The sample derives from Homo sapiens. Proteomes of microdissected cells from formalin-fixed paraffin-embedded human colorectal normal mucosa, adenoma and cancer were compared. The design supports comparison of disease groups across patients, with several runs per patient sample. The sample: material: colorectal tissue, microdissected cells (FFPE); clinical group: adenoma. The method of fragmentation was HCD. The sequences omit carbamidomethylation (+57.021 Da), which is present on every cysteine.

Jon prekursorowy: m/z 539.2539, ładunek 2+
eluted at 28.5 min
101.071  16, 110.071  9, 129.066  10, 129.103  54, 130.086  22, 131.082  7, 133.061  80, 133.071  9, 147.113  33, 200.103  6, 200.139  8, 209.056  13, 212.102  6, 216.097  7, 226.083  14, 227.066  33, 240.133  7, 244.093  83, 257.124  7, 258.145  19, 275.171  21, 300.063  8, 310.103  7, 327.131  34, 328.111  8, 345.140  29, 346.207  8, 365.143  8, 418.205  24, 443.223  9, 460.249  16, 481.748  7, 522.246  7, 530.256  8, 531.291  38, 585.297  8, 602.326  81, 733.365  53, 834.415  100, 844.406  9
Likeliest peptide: DQTMAANAQK 99%
Modifications: none; Error: +1.1 ppm; Matched intensity: 76%; Bonds covered: 8 of 9; Protein's organism: Homo sapiens; Observed mass: 1076.493 Da; Stretches of unproven order: D1-Q2
Interpreted peaks: 834.415 y8; 244.093 b2; 602.326 y6; 129.103 y1-18; 733.365 y7; 531.291 y5; 327.131 b3-18; 147.113 y1; 227.066 b2-17; 345.140 b3; 130.086 y1-17; 275.171 y2; 258.145 y2-17; 460.249 y4; 101.071 Q immonium; 226.083 b2-18; 443.223 y4-17; 585.297 y6-17; 328.111 b3-17; 530.256 p-18^2; 346.207 y3; 257.124 internal AAN; 216.097 a2; 200.103 internal AQ